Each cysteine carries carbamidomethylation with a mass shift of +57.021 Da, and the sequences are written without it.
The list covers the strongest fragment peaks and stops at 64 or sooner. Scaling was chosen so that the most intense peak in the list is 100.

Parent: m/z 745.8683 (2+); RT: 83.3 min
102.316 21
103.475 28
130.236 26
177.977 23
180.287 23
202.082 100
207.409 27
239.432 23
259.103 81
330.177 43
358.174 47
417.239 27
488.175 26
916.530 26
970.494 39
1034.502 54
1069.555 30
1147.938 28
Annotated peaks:
ion	m/z
b2	202.082
b3	259.103
a4	330.177
b4	358.174
y5	417.239
y12-CH4SO	970.494
y12	1034.502
First choice: NSGVVGGAM[+15.9949]DAVGGGVK
Estimated probability: 90%
PTMs: oxidation on M9 | Chemical formula: C60H103N19O23S | Calculated monoisotopic mass: 1489.7195 Da | Precursor error: +1.7 ppm | Backbone bonds with an ion: 5 of 16 | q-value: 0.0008 | Organism: Physcomitrium patens | Residues whose order the peaks leave open: N1-S2, G6-V12, G13-K17

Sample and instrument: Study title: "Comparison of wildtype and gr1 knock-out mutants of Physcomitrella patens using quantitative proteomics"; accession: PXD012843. Organism of origin: Physcomitrium patens. Recorded for this sample: material: protonema; treatment: low light; mixed genotypes: wild type background (plastid roGFP2 sensor line) and gr1 knockout. Digestion protease: trypsin. Instrument: Q Exactive, HCD.